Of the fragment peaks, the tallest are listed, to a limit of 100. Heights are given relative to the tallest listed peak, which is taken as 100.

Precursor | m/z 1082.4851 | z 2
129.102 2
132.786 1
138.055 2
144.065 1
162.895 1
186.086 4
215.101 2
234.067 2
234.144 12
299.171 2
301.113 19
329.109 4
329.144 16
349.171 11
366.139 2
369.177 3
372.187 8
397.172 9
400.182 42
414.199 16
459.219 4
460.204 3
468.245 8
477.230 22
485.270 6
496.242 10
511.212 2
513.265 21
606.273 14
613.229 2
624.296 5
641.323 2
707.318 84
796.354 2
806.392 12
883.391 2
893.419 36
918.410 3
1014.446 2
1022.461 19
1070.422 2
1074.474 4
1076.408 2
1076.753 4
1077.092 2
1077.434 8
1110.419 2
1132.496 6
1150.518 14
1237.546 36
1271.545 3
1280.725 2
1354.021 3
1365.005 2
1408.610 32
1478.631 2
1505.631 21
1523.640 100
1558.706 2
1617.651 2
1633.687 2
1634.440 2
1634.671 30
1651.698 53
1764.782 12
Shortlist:
#1 VDNALQS(fo)GNSQESVTEQDSK: strong, 90%
Monoisotopic mass: 2162.9564 Da | Precursor error: -0.3 ppm | Explained intensity: 89% | Backbone bonds with an ion: 16 of 19 | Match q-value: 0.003 | Measured neutral mass: 2162.956 Da
Peak annotations: 1523.640 y14, 707.318 y6, 1651.698 y15, 400.182 b4, 893.419 y8, 1237.546 y11, 1408.610 y13, 1634.671 y15-NH3, 477.230 y4, 513.265 b5, 1505.631 y14-H2O, 1022.461 y9, 301.113 int(DNA), 414.199 int(DNAL), 329.144 b3, 606.273 y5, 1150.518 y10, 806.392 y7, 1764.782 y16, 234.144 y2, 349.171 y3, 496.242 b5-NH3, 372.187 a4, 485.270 a5, 624.296 b6-NH3, 459.219 y4-H2O, 186.086 int(NA), 460.204 y4-NH3, 1271.545 b12, 918.410 y17^2, 1633.687 y15-H2O, 299.171 int(NAL), 641.323 b6, 1558.706 b15, 215.101 b2, 129.102 y1-H2O, 1014.446 b10

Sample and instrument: The biological material was derived from Mus musculus. Recorded for this sample: material: CD4+ effector T cells; extract: Strep-Tactin affinity purification of PD-1 complexes. Enzymatic digestion was performed using trypsin. Spectra from Orbitrap Fusion Lumos. Multiply charged fragments may be listed at their singly charged m/z, since the data were charge-deconvoluted.